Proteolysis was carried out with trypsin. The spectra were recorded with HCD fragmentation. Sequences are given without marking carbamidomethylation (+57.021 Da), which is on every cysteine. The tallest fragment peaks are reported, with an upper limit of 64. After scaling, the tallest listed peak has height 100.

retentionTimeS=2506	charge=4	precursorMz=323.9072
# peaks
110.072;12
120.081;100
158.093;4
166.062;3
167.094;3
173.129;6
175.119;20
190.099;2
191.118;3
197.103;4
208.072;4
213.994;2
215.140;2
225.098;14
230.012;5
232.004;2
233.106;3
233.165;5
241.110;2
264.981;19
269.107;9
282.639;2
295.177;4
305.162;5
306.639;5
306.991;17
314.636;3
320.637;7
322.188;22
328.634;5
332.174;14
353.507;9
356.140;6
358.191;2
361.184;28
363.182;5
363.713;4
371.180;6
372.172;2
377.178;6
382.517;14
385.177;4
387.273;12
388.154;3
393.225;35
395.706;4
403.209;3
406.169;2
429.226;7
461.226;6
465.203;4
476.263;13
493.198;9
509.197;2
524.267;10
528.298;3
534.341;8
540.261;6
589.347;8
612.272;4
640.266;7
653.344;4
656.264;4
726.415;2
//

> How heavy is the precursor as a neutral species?
1291.600 Da = 4 × (m/z − 1.00728).

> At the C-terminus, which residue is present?
Arginine, written R.

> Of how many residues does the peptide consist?
Peptide length = 10 residues.

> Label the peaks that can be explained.
120.08 imm. F; 393.23 y3; 322.19 y2; 175.12 y1; 225.10 int(SH); 382.52 y9^3+; 476.26 y4-CH4SO; 110.07 imm. H; 493.20 int(SHMH); 353.51 y8^3+; 269.11 int(HM); 589.35 y5-CH4SO; 640.27 b5; 429.23 y7-CH4SO^2+; 320.64 b5^2+; 356.14 int(SHM); 461.23 y7^2+; 540.26 y4; 377.18 b6^2+; 305.16 y2-NH3; 197.10 int(SH-CO); 395.71 y6^2+; 158.09 y1-NH3; 653.34 y5; 612.27 a5; 241.11 int(HM-CO); 406.17 int(HMH)

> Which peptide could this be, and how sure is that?
FSHMHLM(ox)AFR
Match confidence: 0.95

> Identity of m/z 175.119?
m/z 175.119 is due to y1, that is, the last residue (R), charge 1+.

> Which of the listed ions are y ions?
y1, y2, y3, y4, y5, y6, y7, y8 and y9.